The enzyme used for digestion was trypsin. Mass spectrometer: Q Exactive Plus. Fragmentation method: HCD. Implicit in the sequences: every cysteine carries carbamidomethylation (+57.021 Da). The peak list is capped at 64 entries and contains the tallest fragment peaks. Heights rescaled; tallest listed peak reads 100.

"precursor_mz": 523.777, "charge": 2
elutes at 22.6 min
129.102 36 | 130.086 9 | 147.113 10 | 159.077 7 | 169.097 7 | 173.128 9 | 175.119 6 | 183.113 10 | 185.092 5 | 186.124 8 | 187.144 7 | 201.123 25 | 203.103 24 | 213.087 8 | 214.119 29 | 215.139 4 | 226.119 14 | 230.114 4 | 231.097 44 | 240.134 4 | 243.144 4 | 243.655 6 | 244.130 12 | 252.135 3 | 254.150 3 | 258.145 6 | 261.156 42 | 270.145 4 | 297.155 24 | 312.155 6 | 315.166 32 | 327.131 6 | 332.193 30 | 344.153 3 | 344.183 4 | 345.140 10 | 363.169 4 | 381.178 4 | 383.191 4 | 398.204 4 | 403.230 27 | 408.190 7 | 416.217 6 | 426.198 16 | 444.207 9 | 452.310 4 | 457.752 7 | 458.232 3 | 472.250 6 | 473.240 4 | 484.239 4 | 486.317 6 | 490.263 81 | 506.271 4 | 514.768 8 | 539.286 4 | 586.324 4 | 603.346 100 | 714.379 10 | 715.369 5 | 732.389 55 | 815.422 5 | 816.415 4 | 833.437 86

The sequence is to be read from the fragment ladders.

The precursor, m/z 523.777 with charge state 2+, has neutral mass 1045.539 Da.

For the y series, read from the C-terminus and start from water plus a proton (19.018):
y1 147.113: +128.095 = K
y2 261.156: +114.043 = N
y3 332.193: +71.037 = A
y4 403.230: +71.037 = A
y5 490.263: +87.033 = S
y6 603.346: +113.083 = L/I
y7 732.389: +129.043 = E
y8 833.437: +101.048 = T
Mass difference, last y ion to MH+: 213.11 = a gap consistent with G + R, or N + V

The b series goes from the N-terminus, and its starting value is a proton (1.007):
b(n) 214.119: +213.112 = a gap consistent with G + R, or N + V
b(n) 315.166: +101.047 = T
b(n) 444.207: +129.041 = E
b(n) 715.369: +271.162 = a stretch of undetermined residues
Difference between MH+ less water and the last b ion: 313.17 = a stretch of undetermined residues

That gives [213.112 Da]TELSAANK; these steps do not settle the rest. Each L may be isoleucine.

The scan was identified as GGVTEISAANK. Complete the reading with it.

213.112: GGV, 213.111 by calculation
Total: 1045.540 Da calculated, 1045.539 Da from the precursor.

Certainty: confident
What each peak is:
603.346 y_6
833.437 y_8
490.263 y_5
732.389 y_7
231.097 int. TE
261.156 y_2
129.102 y_1-H2O
315.166 b_4
332.193 y_3
214.119 b_3
403.230 y_4
201.123 int. VT
297.155 b_4-H2O
203.103 int. TE-CO
426.198 b_5-H2O
244.130 y_2-NH3
147.113 y_1
183.113 int. VT-H2O
714.379 y_7-H2O
173.128 int. VT-CO
444.207 b_5
130.086 y_1-NH3
213.087 int. TE-H2O
514.768 prec-H2O++
186.124 a_3
159.077 int. SA
457.752 y_9-H2O++
472.250 y_5-H2O
416.217 a_5
258.145 int. GVT
815.422 y_8-H2O
715.369 b_8
539.286 b_6-H2O
230.114 int. SAA
344.183 int. TEI
586.324 y_6-NH3
473.240 y_5-NH3
240.134 int. GVT-H2O
816.415 y_8-NH3
243.144 y_2-H2O